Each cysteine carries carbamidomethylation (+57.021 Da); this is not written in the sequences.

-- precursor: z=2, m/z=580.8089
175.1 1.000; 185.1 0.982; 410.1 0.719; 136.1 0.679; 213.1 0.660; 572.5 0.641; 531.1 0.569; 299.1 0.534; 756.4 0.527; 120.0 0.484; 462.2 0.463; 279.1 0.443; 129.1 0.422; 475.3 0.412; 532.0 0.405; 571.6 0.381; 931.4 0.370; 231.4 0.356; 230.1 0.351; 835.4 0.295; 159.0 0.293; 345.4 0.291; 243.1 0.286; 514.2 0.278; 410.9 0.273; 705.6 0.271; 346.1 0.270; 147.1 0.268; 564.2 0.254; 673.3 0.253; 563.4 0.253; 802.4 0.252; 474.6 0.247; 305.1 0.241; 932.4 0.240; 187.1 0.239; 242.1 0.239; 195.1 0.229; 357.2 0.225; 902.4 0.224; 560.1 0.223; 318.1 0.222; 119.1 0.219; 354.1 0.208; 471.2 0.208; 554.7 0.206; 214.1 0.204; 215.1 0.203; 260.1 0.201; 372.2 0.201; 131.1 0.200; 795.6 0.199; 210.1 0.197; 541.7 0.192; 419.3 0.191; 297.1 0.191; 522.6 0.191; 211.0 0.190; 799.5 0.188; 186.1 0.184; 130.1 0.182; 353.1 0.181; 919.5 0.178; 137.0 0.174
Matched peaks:
y1: 175.1
a2: 185.1
b2-H2O: 195.1
b2: 213.1
y6^2: 410.1
y3: 462.2
b4: 471.2
y8^2: 531.1
p-H2O^2: 571.6
y5-NH3: 673.3
Likeliest peptide: VLEELDMRR
Estimated confidence: secure
Formula: C48H85N15O16S | Mass error: +1.1 ppm | Matched intensity: 27% | Bond coverage: 6 of 8 | Stretches of unproven order: L5-D6, M7-R8

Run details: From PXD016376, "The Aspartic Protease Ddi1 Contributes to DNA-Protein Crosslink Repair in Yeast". Species sampled: Saccharomyces cerevisiae. Conditions of this sample: material: chromatin fraction. Proteolysis was carried out with trypsin. Fragmentation: HCD; instrument: Orbitrap Fusion. Expect fragment mass errors of up to 0.5 m/z.